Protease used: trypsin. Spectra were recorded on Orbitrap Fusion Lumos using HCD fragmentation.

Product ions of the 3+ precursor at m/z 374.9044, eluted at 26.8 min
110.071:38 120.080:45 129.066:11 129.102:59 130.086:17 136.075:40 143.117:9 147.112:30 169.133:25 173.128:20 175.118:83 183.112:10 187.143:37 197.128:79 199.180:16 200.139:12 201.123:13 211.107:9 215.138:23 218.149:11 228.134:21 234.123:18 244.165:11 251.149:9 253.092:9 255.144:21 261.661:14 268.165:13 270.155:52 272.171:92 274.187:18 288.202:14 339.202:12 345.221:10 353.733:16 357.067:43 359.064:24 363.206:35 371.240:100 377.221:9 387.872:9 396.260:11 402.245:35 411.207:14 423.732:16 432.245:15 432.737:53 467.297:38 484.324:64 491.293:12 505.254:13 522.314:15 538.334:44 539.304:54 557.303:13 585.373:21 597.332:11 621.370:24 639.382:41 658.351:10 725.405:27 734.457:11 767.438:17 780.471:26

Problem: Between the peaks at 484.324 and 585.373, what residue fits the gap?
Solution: Here the gap is 101.049, a match for threonine (T) with its residue mass of 101.048.

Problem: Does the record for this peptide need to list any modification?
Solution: Negative.

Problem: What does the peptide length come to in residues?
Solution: The peptide has 11 residues.

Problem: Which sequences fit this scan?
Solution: KPVAAATIVPR (confidence 99%)

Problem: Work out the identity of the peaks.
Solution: {"371.240": "y3", "272.171": "y2", "175.118": "y1", "484.324": "y4", "538.334": "b6", "639.382": "b7", "467.297": "b5", "780.471": "y8-H2O", "621.370": "b7-H2O", "585.373": "y5", "255.144": "y2-NH3", "268.165": "PVA internal", "339.202": "PVAA internal", "734.457": "b8-H2O", "396.260": "b4"}

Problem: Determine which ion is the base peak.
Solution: The ion observed at m/z 371.240 is y3. It represents the last 3 residues (VPR), charge 1+.

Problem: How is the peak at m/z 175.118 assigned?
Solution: The ion at m/z 175.118 is y1, corresponding to the last residue (R), charge 1+.

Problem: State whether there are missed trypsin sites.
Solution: No.